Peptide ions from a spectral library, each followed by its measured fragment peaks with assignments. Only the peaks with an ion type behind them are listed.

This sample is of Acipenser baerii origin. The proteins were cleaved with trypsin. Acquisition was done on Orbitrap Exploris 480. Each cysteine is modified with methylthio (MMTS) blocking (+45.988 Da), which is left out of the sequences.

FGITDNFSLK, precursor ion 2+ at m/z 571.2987
120.0805, 100 [imm(F)]
129.1009, 16 [y1-H2O+]
177.1020, 10 [a2+]
205.0967, 22 [b2+]
215.1395, 5 [IT internal]
260.1975, 9 [y2+]
347.2293, 9 [y3+]
494.3006, 6 [y4+]
608.3380, 14 [y5+]
723.3668, 20 [y6+]
824.4152, 81 [y7+]
994.5186, 44 [y9+]
Assignment confidence: 99%

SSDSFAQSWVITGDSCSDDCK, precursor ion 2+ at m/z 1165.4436
120.0809, 5 [imm(F)]
216.0986, 7 [QS internal]
272.0891, 9 [b3-H2O+]
290.0982, 12 [b3+]
296.1113, 10 [y2+]
359.1200, 9 [b4-H2O+]
377.1305, 8 [b4+]
411.1360, 6 [y3+]
506.1903, 12 [b5-H2O+]
524.2004, 10 [b5+]
577.2316, 6 [b6-H2O+]
595.2386, 15 [b6+]
613.1998, 17 [y5+]
705.2806, 6 [b7-H2O+]
723.2940, 7 [b7+]
762.1950, 14 [y6+]
792.3187, 7 [b8-H2O+]
810.3230, 8 [b8+]
849.2317, 33 [y7+]
1021.2772, 49 [y9+]
1122.3218, 100 [y10+]
1235.4065, 90 [y11+]
1334.4784, 54 [y12+]
1520.5734, 25 [y13+]
1607.6075, 34 [y14+]
Assignment confidence: 99%

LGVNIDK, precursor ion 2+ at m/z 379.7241
129.1016, 22 [y1-H2O+]
143.1181, 7 [a2+]
147.1129, 13 [y1+]
157.0973, 8 [GV internal]
171.1124, 14 [b2+]
200.1391, 8 [NI-CO internal]
214.1189, 8 [VN internal]
228.1353, 8 [NI internal]
262.1396, 27 [y2+]
343.1612, 8 [NID internal]
356.2298, 7 [a4+]
375.2253, 15 [y3+]
384.2241, 4 [b4+]
489.2668, 27 [y4+]
588.3367, 18 [y5+]
645.3569, 100 [y6+]
Assignment confidence: 99%

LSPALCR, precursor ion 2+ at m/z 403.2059
141.1018, 21 [PA-CO internal]
169.0950, 20 [PA internal]
173.1281, 40 [a2+]
175.1186, 25 [y1+]
201.1230, 15 [b2+]
282.1804, 5 [PAL internal]
307.0917, 5 [y2-NH3+]
324.1177, 6 [y2+]
437.2001, 47 [y3+]
508.2365, 99 [y4+]
605.2899, 100 [y5+]
692.3156, 17 [y6+]
Assignment confidence: 99%